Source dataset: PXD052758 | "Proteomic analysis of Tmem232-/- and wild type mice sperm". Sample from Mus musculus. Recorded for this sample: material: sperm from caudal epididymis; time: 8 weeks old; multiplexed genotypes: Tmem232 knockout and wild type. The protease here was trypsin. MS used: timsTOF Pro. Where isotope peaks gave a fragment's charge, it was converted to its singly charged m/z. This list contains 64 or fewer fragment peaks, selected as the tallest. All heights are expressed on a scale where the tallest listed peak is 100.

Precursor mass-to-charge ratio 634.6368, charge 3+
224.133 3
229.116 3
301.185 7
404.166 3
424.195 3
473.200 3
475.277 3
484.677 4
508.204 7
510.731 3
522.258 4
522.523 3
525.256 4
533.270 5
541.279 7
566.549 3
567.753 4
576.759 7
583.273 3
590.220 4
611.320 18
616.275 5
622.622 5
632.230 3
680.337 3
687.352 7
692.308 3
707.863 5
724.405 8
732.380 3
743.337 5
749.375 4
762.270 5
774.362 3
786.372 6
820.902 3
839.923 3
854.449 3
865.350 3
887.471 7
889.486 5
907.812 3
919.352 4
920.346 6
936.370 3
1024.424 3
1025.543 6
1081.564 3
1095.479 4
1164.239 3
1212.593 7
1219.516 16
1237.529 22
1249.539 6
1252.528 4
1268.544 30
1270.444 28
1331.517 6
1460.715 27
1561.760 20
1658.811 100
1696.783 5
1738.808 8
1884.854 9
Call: ENPTTFMGHYLHEVAR
Certainty: secure
Not ruled out: none
Modified residues: none | Calculated monoisotopic mass: 1900.8890 Da | Matched intensity: 40% | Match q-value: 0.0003 | Order not shown by the fragments: E1-N2, G8-H9, H12-R16
Matched peaks:
224.133 3 ?
229.116 3 ?
301.185 7 ?
404.166 3 ?
424.195 3 ?
473.200 3 internal FMGH
475.277 3 ?
484.677 4 ?
508.204 7 ?
510.731 3 ?
522.258 4 ?
522.523 3 ?
525.256 4 ?
533.270 5 ?
541.279 7 y9^2
566.549 3 ?
567.753 4 ?
576.759 7 ?
583.273 3 ?
590.220 4 ?
611.320 18 y5
616.275 5 ?
622.622 5 ?
632.230 3 ?
680.337 3 y11^2
687.352 7 ?
692.308 3 ?
707.863 5 ?
724.405 8 y6
732.380 3 ?
743.337 5 ?
749.375 4 ?
762.270 5 ?
774.362 3 ?
786.372 6 ?
820.902 3 y14-H2O^2
839.923 3 ?
854.449 3 ?
865.350 3 ?
887.471 7 y7
889.486 5 ?
907.812 3 ?
919.352 4 ?
920.346 6 ?
936.370 3 ?
1024.424 3 ?
1025.543 6 ?
1081.564 3 y9
1095.479 4 ?
1164.239 3 ?
1212.593 7 y10
1219.516 16 ?
1237.529 22 ?
1249.539 6 ?
1252.528 4 ?
1268.544 30 ?
1270.444 28 ?
1331.517 6 ?
1460.715 27 y12
1561.760 20 y13
1658.811 100 y14
1696.783 5 ?
1738.808 8 ?
1884.854 9 ?